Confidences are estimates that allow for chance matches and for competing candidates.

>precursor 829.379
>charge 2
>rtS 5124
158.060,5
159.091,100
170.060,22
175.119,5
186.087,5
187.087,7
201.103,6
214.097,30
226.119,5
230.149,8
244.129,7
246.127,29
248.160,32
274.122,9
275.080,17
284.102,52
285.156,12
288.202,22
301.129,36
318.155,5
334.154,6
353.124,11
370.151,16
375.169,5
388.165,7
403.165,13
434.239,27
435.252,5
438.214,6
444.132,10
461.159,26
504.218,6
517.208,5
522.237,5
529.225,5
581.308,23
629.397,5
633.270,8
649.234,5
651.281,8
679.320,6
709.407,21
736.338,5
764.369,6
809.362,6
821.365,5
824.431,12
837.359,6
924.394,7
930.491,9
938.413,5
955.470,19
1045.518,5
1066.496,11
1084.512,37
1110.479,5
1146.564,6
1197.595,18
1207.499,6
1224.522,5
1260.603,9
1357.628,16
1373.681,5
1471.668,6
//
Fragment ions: 159.09 is imm(W), 230.15 is y2-H2O+, 244.13 is int DK, 246.13 is int C[+57.0215]I-CO, 248.16 is y2+, 274.12 is int C[+57.0215]I, 275.08 is int NC[+57.0215], 284.10 is b2-NH3+, 301.13 is b2+, 334.15 is int FW, 375.17 is int MDK, 388.17 is int NC[+57.0215]I, 403.17 is int C[+57.0215]IE, 434.24 is y3+, 444.13 is b3-NH3+, 461.16 is b3+, 517.21 is int NC[+57.0215]IE, 522.24 is int MDKF, 581.31 is y4+, 679.32 is y10++, 709.41 is y5+, 736.34 is y11++, 824.43 is y6+, 955.47 is y7+, 1066.50 is y8-H2O+, 1084.51 is y8+, 1197.60 is y9+, 1207.50 is b9-NH3+, 1224.52 is b9+, 1357.63 is y10+, 1471.67 is y11+
Putative peptide: WNC[+57.0215]IEMDKFWTK (99%)
Elemental formula: C76H108N18O20S2; Theoretical neutral mass: 1656.7429 Da; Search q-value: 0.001; Order not fixed by the main ion series: T11-K12

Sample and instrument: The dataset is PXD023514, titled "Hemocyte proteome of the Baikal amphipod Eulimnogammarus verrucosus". Descriptive proteome of circulating hemocytes from the Lake Baikal endemic amphipod Eulimnogammarus verrucosus, to catalogue hemocyte proteins including immune-related ones. Two protein extracts were prepared, one with and one without SDS to improve membrane protein recovery, each measured in three technical replicates. Sample conditions: organism: Eulimnogammarus verrucosus; material: hemocytes. Protein cleavage by trypsin. Spectrometer: Q Exactive.